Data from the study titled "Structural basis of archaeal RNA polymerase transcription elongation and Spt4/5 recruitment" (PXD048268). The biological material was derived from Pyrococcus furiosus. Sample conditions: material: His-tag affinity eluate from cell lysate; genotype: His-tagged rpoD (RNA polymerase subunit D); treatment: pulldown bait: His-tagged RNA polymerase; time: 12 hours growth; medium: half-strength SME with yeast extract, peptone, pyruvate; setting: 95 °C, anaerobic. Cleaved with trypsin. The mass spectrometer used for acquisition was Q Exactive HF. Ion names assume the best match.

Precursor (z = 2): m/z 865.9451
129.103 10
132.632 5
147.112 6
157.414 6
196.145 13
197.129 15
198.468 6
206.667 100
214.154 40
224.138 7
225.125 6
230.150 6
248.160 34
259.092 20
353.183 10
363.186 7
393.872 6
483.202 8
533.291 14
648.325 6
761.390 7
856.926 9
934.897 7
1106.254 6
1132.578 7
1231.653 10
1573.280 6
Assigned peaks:
214.154  a2
248.160  y2
259.092  internal EE
533.291  y5
129.103  y1-H2O
353.183  b3-H2O
1231.653  y11
856.926  p-H2O^2
483.202  b4-NH3
761.390  y7
363.186  y3
224.138  b2-H2O
1132.578  y10
225.125  b2-NH3
648.325  y6
147.112  y1
230.150  y2-H2O
Sequence: QIEEVENKIDGLDTK
Assignment confidence: 99%
Other candidates: nothing close
PTMs: none
Calculated monoisotopic mass: 1729.8734 Da
Matched intensity: 55%
From protein: TIGR00153 family protein (PFDSM3638_05130, A0A5C0XS67)
Location: 163-177
Protein's organism: Pyrococcus furiosus
Observed mass: 1729.876 Da
Residues whose order the peaks leave open: Q1-E4, E6-K8, G11-L12